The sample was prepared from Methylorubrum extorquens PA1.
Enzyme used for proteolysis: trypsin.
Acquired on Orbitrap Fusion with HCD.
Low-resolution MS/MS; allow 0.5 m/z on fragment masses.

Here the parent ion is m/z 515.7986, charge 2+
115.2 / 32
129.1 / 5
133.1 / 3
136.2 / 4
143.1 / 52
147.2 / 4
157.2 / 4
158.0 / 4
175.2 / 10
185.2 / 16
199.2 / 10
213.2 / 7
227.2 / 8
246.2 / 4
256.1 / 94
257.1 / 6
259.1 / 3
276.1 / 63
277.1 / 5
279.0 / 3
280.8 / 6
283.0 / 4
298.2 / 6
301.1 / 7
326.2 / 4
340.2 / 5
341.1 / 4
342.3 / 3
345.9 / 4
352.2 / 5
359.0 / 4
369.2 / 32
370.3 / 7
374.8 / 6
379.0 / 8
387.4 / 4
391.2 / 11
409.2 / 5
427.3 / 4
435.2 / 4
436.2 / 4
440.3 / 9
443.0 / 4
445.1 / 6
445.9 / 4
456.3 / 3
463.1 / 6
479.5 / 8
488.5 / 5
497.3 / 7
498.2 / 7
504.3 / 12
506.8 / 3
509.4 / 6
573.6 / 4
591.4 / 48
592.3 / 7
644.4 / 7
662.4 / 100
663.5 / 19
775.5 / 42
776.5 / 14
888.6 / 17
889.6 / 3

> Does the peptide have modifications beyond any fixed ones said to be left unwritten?
Yes. Modification(s): carbamylation on the N-terminus.

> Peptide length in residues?
Residues: 9.

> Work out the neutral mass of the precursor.
1029.583 Da. Working: subtract the proton mass 1.00728 from the m/z, then multiply by 2.

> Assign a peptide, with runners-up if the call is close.
1) (carb)-VLLASLDTR 85%
2) something else 15%

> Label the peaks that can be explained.
115.2,a1
143.1,b1
157.2,y1-H2O
175.2,y1
256.1,b2
276.1,y2
369.2,b3
370.3,b3 M+1
391.2,y3
440.3,b4
504.3,y4
506.8,precursor-H2O(2+)
509.4,b5-H2O
591.4,y5
592.3,y5 M+1
644.4,y6-H2O
662.4,y6
663.5,y6 M+1
775.5,y7
776.5,y7 M+1
888.6,y8
889.6,y8 M+1

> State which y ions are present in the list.
y1, y2, y3, y4, y5, y6, y7 and y8.